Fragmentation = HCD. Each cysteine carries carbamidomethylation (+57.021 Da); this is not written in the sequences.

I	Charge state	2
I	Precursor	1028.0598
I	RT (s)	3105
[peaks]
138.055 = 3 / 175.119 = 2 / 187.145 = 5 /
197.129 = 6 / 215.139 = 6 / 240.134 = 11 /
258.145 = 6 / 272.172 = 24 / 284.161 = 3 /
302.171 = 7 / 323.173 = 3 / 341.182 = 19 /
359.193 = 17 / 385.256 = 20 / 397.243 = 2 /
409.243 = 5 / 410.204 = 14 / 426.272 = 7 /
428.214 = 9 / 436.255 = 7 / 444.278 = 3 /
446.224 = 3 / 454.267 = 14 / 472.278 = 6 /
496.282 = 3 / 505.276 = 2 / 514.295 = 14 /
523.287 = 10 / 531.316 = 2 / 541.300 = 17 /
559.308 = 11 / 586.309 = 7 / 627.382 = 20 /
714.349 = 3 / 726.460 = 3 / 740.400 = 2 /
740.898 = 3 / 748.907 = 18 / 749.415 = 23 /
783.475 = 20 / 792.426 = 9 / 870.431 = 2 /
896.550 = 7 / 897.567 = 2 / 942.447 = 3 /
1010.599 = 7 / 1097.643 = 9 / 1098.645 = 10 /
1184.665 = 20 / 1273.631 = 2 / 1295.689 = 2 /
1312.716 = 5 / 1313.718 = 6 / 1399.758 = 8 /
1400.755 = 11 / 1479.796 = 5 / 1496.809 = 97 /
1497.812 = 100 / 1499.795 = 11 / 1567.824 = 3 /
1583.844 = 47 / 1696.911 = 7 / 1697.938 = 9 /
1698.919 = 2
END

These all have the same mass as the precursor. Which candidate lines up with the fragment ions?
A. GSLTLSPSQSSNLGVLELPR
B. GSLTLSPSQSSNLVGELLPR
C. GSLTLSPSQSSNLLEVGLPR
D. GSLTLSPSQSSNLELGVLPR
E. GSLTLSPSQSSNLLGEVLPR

It is A, GSLTLSPSQSSNLGVLELPR. Match counts for b and y ions: 22 for A, 20 for B, 19 for C, 19 for D and 19 for E.

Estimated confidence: 99%
Peak assignments:
mz,ion
1497.812,y14+i
1496.809,y14
1583.844,y15
272.172,y2
749.415,y14^2+i
783.475,y7
1184.665,y11
385.256,y3
627.382,y5
341.182,b4-H2O
748.907,y14^2
541.300,b6-H2O
359.193,b4
454.267,b5-H2O
514.295,y4
240.134,b3-H2O
559.308,b6
1400.755,y13+i
1098.645,y10+i
1097.643,y10
792.426,y15^2
1399.758,y13
1010.599,y9
896.550,y8
302.171,int SLT
1696.911,y16
258.145,b3
1313.718,y12+i
472.278,b5
215.139,int LT
197.129,int LT-H2O
1312.716,y12
187.145,int LT-CO
1479.796,y14-NH3
444.278,a5
496.282,y4-H2O
284.161,int SLT-H2O
726.460,y6
740.898,y14-NH3^2+i
175.119,y1
531.316,a6
1295.689,y12-NH3
740.400,y14-NH3^2